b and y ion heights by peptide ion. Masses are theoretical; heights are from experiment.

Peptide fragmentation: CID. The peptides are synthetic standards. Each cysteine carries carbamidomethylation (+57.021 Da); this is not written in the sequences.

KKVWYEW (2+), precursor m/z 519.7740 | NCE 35
	834.451 (rel. int. 100.0) b6
	497.203 (rel. int. 71.4) y3
	205.097 (rel. int. 62.8) y1
	417.729 (rel. int. 28.6) b6^2
	705.408 (rel. int. 28.6) b5
	356.266 (rel. int. 22.9) b3
	334.140 (rel. int. 17.1) y2
	910.446 (rel. int. 17.1) y6
	455.727 (rel. int. 11.4) y6^2
	542.345 (rel. int. 11.4) b4
	683.282 (rel. int. 11.4) y4
	257.197 (rel. int. 8.6) b2
	782.351 (rel. int. 5.7) y5
	271.676 (rel. int. 2.9) b4^2

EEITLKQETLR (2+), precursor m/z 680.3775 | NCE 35
	551.335 (rel. int. 100.0) y9^2
	774.447 (rel. int. 92.4) y6
	646.352 (rel. int. 86.8) y5
	988.579 (rel. int. 49.0) y8
	887.531 (rel. int. 39.6) y7
	615.856 (rel. int. 30.2) y10^2
	494.793 (rel. int. 28.3) y8^2
	518.293 (rel. int. 24.5) y4
	389.251 (rel. int. 17.0) y3
	259.092 (rel. int. 13.2) b2
	473.224 (rel. int. 11.3) b4
	372.177 (rel. int. 9.4) b3
	971.504 (rel. int. 9.4) b8
	444.269 (rel. int. 7.6) y7^2
	1101.663 (rel. int. 7.6) y9
	586.308 (rel. int. 5.7) b5
	842.462 (rel. int. 5.7) b7
	1185.636 (rel. int. 5.7) b10
	288.203 (rel. int. 3.8) y2
	387.727 (rel. int. 3.8) y6^2
	714.403 (rel. int. 1.9) b6

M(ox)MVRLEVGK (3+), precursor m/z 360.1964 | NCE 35
	400.753 (rel. int. 100.0) y7^2
	303.203 (rel. int. 54.0) y3
	351.219 (rel. int. 47.0) y6^2
	324.172 (rel. int. 29.0) b5^2
	466.738 (rel. int. 24.0) b8^2
	388.693 (rel. int. 9.0) b6^2
	279.083 (rel. int. 8.0) b2
	147.113 (rel. int. 6.0) y1
	204.134 (rel. int. 5.0) y2
	432.245 (rel. int. 5.0) y4
	267.630 (rel. int. 4.0) b4^2
	378.152 (rel. int. 4.0) b3
	438.228 (rel. int. 3.0) b7^2
	545.329 (rel. int. 3.0) y5
	273.168 (rel. int. 1.0) y5^2
	534.253 (rel. int. 1.0) b4

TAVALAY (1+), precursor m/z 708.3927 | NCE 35
	527.319 (rel. int. 100.0) b6
	456.282 (rel. int. 25.0) b5
	536.308 (rel. int. 10.0) y5
	343.198 (rel. int. 5.0) b4
	437.239 (rel. int. 4.0) y4
	272.160 (rel. int. 2.0) b3
	366.202 (rel. int. 2.0) y3
	607.345 (rel. int. 2.0) y6
	253.118 (rel. int. 1.0) y2

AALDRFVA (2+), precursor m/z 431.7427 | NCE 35
	720.404 (rel. int. 100.0) y6
	607.320 (rel. int. 95.0) y5
	360.706 (rel. int. 79.0) y6^2
	492.293 (rel. int. 52.0) y4
	371.193 (rel. int. 28.0) b4
	256.166 (rel. int. 24.0) b3
	143.081 (rel. int. 22.0) b2
	246.650 (rel. int. 21.0) y4^2
	396.224 (rel. int. 8.0) y7^2
	791.441 (rel. int. 3.0) y7
	337.685 (rel. int. 2.0) b6^2
	387.219 (rel. int. 2.0) b7^2

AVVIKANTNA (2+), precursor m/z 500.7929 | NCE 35
	830.473 (rel. int. 100.0) y8
	415.740 (rel. int. 80.0) y8^2
	731.405 (rel. int. 60.0) y7
	618.321 (rel. int. 40.0) y6
	270.181 (rel. int. 31.0) b3
	171.113 (rel. int. 27.0) b2
	456.269 (rel. int. 27.0) b9^2
	383.265 (rel. int. 26.0) b4
	696.440 (rel. int. 12.0) b7
	797.488 (rel. int. 12.0) b8
	399.248 (rel. int. 9.0) b8^2
	490.226 (rel. int. 9.0) y5
	582.397 (rel. int. 9.0) b6
	419.188 (rel. int. 8.0) y4
	465.274 (rel. int. 8.0) y9^2
	305.146 (rel. int. 7.0) y3
	204.098 (rel. int. 5.0) y2
	511.360 (rel. int. 4.0) b5
	309.664 (rel. int. 2.0) y6^2

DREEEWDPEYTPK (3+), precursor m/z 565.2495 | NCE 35
	367.690 (rel. int. 100.0) y6^2
	734.372 (rel. int. 59.0) y6
	480.688 (rel. int. 55.0) b7^2
	960.369 (rel. int. 39.0) b7
	659.263 (rel. int. 27.0) b5
	425.203 (rel. int. 20.0) y7^2
	423.175 (rel. int. 14.0) b6^2
	849.399 (rel. int. 12.0) y7
	518.243 (rel. int. 11.0) y8^2
	529.215 (rel. int. 11.0) b8^2
	530.221 (rel. int. 11.0) b4
	675.268 (rel. int. 10.0) b10^2
	845.342 (rel. int. 10.0) b6
	725.792 (rel. int. 9.0) b11^2
	508.277 (rel. int. 7.0) y4
	345.213 (rel. int. 6.0) y3
	593.736 (rel. int. 5.0) b9^2
	637.319 (rel. int. 5.0) y5
	244.166 (rel. int. 4.0) y2
	330.135 (rel. int. 4.0) b5^2
	774.318 (rel. int. 4.0) b12^2
	201.093 (rel. int. 3.0) b3^2
	272.135 (rel. int. 2.0) b2
	401.178 (rel. int. 2.0) b3
	582.764 (rel. int. 2.0) y9^2
	647.285 (rel. int. 2.0) y10^2
	711.807 (rel. int. 2.0) y11^2
	789.857 (rel. int. 2.0) y12^2
	1035.478 (rel. int. 2.0) y8

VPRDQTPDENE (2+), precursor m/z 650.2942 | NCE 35
	697.363 (rel. int. 100.0) b6
	603.226 (rel. int. 91.0) y5
	576.768 (rel. int. 77.0) b10^2
	600.760 (rel. int. 46.0) y10^2
	1038.485 (rel. int. 35.0) b9
	909.442 (rel. int. 27.0) b8
	596.315 (rel. int. 19.0) b5
	704.273 (rel. int. 13.0) y6
	262.103 (rel. int. 11.0) y2
	468.257 (rel. int. 10.0) b4
	519.746 (rel. int. 10.0) b9^2
	455.225 (rel. int. 6.0) b8^2
	353.230 (rel. int. 5.0) b3
	391.146 (rel. int. 5.0) y3
	947.359 (rel. int. 5.0) y8
	832.332 (rel. int. 4.0) y7
	1103.460 (rel. int. 4.0) y9
	506.173 (rel. int. 3.0) y4
	1152.528 (rel. int. 2.0) b10
	1200.513 (rel. int. 1.0) y10

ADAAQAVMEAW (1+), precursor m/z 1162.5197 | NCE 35
	958.430 (rel. int. 100.0) b10
	887.393 (rel. int. 38.0) b9
	627.310 (rel. int. 13.0) b7
	758.350 (rel. int. 10.0) b8
	528.241 (rel. int. 3.0) b6
	834.381 (rel. int. 2.0) y7
	457.204 (rel. int. 1.0) b5
	635.286 (rel. int. 1.0) y5
	706.323 (rel. int. 1.0) y6

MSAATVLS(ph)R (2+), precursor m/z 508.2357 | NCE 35
	655.317 (rel. int. 100.0) y5
	797.392 (rel. int. 83.0) y7
	455.201 (rel. int. 54.0) y3
	554.270 (rel. int. 54.0) y4
	361.154 (rel. int. 52.0) b4
	726.355 (rel. int. 50.0) y6
	884.424 (rel. int. 45.0) y8
	219.080 (rel. int. 41.0) b2
	342.117 (rel. int. 36.0) y2
	290.117 (rel. int. 33.0) b3
	462.202 (rel. int. 29.0) b5
	561.270 (rel. int. 29.0) b6
	674.354 (rel. int. 22.0) b7
	442.716 (rel. int. 21.0) y8^2
	399.199 (rel. int. 16.0) y7^2
	175.119 (rel. int. 13.0) y1
	363.681 (rel. int. 9.0) y6^2
	328.162 (rel. int. 4.0) y5^2
	841.353 (rel. int. 4.0) b8

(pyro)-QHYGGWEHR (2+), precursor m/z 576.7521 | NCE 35
	741.343 (rel. int. 100.0) y6
	249.098 (rel. int. 67.0) b2
	904.406 (rel. int. 67.0) y7
	684.321 (rel. int. 53.0) y5
	312.178 (rel. int. 40.0) y2
	412.162 (rel. int. 40.0) b3
	841.326 (rel. int. 34.0) b7
	441.220 (rel. int. 31.0) y3
	526.204 (rel. int. 24.0) b5
	469.183 (rel. int. 22.0) b4
	452.707 (rel. int. 19.0) y7^2
	627.300 (rel. int. 19.0) y4
	978.385 (rel. int. 18.0) b8
	712.284 (rel. int. 16.0) b6
	175.119 (rel. int. 8.0) y1
	521.236 (rel. int. 4.0) y8^2
	342.664 (rel. int. 2.0) y5^2
	356.646 (rel. int. 2.0) b6^2
	371.175 (rel. int. 2.0) y6^2
	489.696 (rel. int. 2.0) b8^2
	235.095 (rel. int. 1.0) b4^2
	421.167 (rel. int. 1.0) b7^2

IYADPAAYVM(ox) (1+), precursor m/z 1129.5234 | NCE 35
	964.477 (rel. int. 100.0) b9
	865.409 (rel. int. 81.0) b8
	667.312 (rel. int. 45.0) y6
	702.346 (rel. int. 38.0) b7
	782.339 (rel. int. 12.0) y7
	631.309 (rel. int. 9.0) b6
	853.376 (rel. int. 6.0) y8
	499.222 (rel. int. 4.0) y4
	428.185 (rel. int. 3.0) y3
	463.219 (rel. int. 2.0) b4

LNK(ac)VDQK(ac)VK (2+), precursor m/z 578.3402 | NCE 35
	659.372 (rel. int. 100.0) y5
	758.441 (rel. int. 83.0) y6
	398.240 (rel. int. 64.0) b3
	464.777 (rel. int. 46.0) y7^2
	928.546 (rel. int. 40.0) y7
	521.798 (rel. int. 28.0) y8^2
	497.308 (rel. int. 26.0) b4
	544.345 (rel. int. 24.0) y4
	1009.568 (rel. int. 23.0) b8
	612.335 (rel. int. 14.0) b5
	228.134 (rel. int. 10.0) b2
	416.287 (rel. int. 10.0) y3
	910.499 (rel. int. 6.0) b7
	246.181 (rel. int. 5.0) y2
	740.394 (rel. int. 4.0) b6
	455.753 (rel. int. 3.0) b7^2
	379.724 (rel. int. 2.0) y6^2
	1042.589 (rel. int. 1.0) y8